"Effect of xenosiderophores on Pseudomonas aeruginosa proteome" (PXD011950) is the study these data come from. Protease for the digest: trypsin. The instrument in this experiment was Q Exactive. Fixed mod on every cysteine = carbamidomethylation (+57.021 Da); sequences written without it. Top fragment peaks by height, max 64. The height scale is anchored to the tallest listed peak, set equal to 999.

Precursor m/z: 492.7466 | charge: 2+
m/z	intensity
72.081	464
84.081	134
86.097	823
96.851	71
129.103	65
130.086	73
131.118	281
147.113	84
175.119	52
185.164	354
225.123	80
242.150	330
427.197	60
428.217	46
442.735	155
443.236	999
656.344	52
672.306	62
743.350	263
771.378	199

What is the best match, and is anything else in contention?
1) LQANDPGNR 99%

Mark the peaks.
86.10 is imm(L/I), 175.12 is y1, 225.12 is b2-NH3, 242.15 is b2, 427.20 is y8-H2O²⁺, 443.24 is y4, 672.31 is y6, 743.35 is y7

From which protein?
Putrescine/agmatine-binding protein (PA2592, Q9I0P5), residues 118 to 126.

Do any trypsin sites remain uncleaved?
None present.

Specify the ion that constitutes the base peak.
Peak m/z 443.236 -> y4: the last 4 residues (PGNR), charge 1+.